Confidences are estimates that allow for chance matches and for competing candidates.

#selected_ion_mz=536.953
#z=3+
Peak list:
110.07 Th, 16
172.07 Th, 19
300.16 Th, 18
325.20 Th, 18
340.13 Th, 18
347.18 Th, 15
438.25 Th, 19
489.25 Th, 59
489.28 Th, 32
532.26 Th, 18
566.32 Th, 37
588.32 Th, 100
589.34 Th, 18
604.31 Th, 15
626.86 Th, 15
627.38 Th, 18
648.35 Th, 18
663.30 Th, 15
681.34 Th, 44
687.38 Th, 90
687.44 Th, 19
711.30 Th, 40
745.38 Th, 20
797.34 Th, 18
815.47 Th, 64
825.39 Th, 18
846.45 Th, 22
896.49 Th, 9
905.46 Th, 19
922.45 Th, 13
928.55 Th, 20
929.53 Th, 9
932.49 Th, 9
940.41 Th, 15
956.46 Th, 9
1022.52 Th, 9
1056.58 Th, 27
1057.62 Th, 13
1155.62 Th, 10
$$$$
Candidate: GNGQPVQLQVVWQR (0.99)
Modifications: none
Molecular formula: C71H113N23O20
Calculated mass: 1607.8532 Da
Matched intensity: 53%
Cleavages seen: 8 of 13
Organism: Homo sapiens
Measured neutral mass: 1607.837 Da
Residues the ladder does not order: G1-N2, G3-Q4, P5-V6, W12-R14
Assignments: 489.25 = y3, 588.32 = y4, 687.38 = y5, 815.47 = y6, 928.55 = y7, 1056.58 = y8, 626.86 = y10^2, 172.07 = b2, 681.34 = b7, 922.45 = b9, 905.46 = b9-NH3, 566.32 = int. PVQLQ

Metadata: Sample from Homo sapiens. For digestion, trypsin was used. MS instrument: TripleTOF 5600.